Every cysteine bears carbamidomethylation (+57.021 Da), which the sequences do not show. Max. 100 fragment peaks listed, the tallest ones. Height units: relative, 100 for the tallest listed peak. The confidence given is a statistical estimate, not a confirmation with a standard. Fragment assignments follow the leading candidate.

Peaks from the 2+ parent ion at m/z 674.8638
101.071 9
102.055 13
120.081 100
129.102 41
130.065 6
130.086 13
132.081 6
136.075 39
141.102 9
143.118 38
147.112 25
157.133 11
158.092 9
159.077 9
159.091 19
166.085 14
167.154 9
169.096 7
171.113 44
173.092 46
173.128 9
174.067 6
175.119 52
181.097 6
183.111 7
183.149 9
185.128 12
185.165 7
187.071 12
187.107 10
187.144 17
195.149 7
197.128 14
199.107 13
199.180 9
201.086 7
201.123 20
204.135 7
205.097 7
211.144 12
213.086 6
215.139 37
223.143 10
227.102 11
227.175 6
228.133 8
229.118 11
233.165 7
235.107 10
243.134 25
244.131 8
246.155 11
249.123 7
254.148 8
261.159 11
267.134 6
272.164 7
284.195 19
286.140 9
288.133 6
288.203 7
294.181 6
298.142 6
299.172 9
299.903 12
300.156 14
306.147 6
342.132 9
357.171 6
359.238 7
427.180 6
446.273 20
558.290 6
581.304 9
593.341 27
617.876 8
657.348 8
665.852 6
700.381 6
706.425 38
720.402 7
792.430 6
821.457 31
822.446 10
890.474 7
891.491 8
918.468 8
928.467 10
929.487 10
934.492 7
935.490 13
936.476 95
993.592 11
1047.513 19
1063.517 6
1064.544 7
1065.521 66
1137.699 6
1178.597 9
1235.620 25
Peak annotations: 120.081 -> imm F; 143.118 -> a2; 157.133 -> int(LA-CO); 158.092 -> y1-NH3; 171.113 -> b2; 173.128 -> int(SL-CO); 175.119 -> y1; 183.111 -> int(SL-H2O); 185.128 -> int(LA); 201.123 -> int(SL); 215.139 -> int(LQ[Deamidated]-CO); 229.118 -> int(DL); 233.165 -> int(LF-CO); 235.107 -> int(FS); 243.134 -> int(LQ[Deamidated]); 246.155 -> y2; 261.159 -> int(LF); 284.195 -> b3; 300.156 -> int(GLQ[Deamidated]); 359.238 -> y3; 446.273 -> y4; 593.341 -> y5; 665.852 -> p-H2O^2+; 706.425 -> y6; 821.457 -> y7; 918.468 -> y8-H2O; 936.476 -> y8; 1047.513 -> y9-H2O; 1065.521 -> y9; 1178.597 -> y10; 1235.620 -> y11
Suggested sequence: LGLQ[Deamidated]N[Deamidated]DLFSLAR
Confidence: confident, 98%
Molecular formula: C60H97N15O20
Monoisotopic mass: 1347.7034 Da
Precursor error: +7.1 ppm
Explained intensity: 53%
Cleavages seen: 11 of 11
Protein: Puromycin-sensitive aminopeptidase (NPEPPS, P55786)
Taxon: Homo sapiens
Stretches of unproven order: none

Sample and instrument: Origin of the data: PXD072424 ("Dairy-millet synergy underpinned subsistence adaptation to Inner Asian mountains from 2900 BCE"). Species: Homo sapiens. Enzymatic digestion was performed using trypsin. Data were collected on Q Exactive HF.